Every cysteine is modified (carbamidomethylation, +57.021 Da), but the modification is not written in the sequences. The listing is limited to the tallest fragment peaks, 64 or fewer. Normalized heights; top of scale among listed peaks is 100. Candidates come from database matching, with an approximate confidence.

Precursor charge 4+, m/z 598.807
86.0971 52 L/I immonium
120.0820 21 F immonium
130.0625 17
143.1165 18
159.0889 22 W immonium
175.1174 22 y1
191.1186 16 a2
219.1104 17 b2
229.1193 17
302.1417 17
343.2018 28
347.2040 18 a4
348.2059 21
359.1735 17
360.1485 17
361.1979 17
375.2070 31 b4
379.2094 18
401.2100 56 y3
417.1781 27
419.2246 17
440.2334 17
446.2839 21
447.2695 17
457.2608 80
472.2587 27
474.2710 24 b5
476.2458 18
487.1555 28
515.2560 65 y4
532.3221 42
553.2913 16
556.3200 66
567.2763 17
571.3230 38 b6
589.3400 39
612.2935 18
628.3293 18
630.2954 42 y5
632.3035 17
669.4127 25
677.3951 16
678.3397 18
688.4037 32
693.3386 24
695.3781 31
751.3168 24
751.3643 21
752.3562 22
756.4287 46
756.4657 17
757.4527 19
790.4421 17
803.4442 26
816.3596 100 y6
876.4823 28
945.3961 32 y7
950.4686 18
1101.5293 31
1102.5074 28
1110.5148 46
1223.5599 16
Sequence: FAGVVPPVAGPWLGVEWDNPER, probability 90%
Calculated mass: 2391.2012 Da
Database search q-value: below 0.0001

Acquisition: Derived from Homo sapiens. Sample conditions: material: induced pluripotent stem cells; strain: 32R1-P32. Protease used: trypsin. Data acquired on TripleTOF 5600.